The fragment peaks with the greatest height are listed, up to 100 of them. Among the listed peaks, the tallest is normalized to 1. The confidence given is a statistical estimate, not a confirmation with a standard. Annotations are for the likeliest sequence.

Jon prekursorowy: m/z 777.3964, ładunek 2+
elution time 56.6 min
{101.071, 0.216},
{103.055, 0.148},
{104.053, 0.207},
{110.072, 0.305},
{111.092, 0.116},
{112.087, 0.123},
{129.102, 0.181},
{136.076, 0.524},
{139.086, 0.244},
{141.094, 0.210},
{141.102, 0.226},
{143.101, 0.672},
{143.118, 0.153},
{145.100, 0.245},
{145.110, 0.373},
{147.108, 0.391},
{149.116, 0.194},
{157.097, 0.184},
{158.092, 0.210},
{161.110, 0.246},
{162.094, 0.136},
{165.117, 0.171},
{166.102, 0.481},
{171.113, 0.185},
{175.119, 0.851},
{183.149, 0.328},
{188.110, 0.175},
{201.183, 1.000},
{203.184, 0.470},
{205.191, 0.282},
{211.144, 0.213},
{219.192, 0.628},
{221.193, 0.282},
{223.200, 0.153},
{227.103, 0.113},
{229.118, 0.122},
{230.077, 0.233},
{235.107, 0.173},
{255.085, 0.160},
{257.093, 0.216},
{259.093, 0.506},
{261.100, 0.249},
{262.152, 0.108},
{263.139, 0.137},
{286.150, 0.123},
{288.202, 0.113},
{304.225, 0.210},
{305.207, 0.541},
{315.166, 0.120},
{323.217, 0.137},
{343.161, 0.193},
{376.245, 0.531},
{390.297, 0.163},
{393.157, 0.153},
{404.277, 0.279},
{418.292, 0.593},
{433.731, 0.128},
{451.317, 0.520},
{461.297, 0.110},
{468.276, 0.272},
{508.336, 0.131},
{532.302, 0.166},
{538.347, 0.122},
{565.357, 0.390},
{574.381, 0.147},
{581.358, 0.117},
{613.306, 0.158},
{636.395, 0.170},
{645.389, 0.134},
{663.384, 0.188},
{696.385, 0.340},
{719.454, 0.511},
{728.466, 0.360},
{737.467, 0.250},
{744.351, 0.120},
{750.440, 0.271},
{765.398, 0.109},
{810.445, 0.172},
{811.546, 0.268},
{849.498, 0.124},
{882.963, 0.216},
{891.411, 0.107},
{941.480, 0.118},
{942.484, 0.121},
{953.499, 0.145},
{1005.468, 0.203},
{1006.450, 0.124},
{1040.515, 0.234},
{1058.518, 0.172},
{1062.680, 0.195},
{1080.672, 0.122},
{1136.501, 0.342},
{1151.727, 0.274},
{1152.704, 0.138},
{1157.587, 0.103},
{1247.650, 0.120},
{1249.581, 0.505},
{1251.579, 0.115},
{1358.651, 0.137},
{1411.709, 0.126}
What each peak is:
101.071,Imm-Q
104.053,Imm-M
112.087,Imm-R-NH3
136.076,Imm-Y
158.092,y1-NH3
175.119,y1
286.150,y2-NH3
390.297,a1
418.292,b1
613.306,y4
663.384,b3
744.351,y5
810.445,b4
891.411,y6
941.480,b5
942.484,b5 13C
1005.468,y7
1136.501,y8
Possible sequences:
1) [+304.2054]-LMNFMYFQR: high
Bonds covered: 6 of 8
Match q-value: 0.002
Order not fixed by the main ion series: Y6-Q8

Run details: Cleavage enzyme: trypsin. Instrument | Q Exactive.